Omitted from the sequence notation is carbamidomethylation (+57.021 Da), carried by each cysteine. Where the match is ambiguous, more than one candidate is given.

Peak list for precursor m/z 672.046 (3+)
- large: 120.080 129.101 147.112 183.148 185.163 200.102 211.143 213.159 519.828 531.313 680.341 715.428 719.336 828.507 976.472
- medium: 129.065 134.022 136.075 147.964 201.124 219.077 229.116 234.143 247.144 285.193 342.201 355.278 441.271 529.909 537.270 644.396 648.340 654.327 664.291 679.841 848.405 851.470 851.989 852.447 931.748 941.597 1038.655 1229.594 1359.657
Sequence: GAAIGNDGLGKPIIALPSISK and a sodium ion in place of a proton (+21.982 Da), position not fixed by the fragments
P(correct): 0.90
Species: Caenorhabditis elegans; Precursor neutral mass: 2013.116 Da
Peak annotations: b2+ at 129.065; y1-H2O+ at 129.101; y1+ at 147.112; b3+ at 200.102; y2+ at 234.143; y10++ at 519.828; y5+ at 531.313; b12++ at 537.270; y6+ at 644.396; y7+ at 715.428; y8+ at 828.507; y17++ at 851.470; y9+ at 941.597; b11+ at 976.472; y10+ at 1038.655

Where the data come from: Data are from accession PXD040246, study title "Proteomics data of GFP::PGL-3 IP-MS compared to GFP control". The biological source of the sample is Caenorhabditis elegans. Sample conditions: material: embryos; treatment: heat stress (26 °C); extract: GFP-Trap immunoprecipitation. Digestion protease: trypsin. Instrument: Orbitrap Exploris 480 (fragmentation by HCD).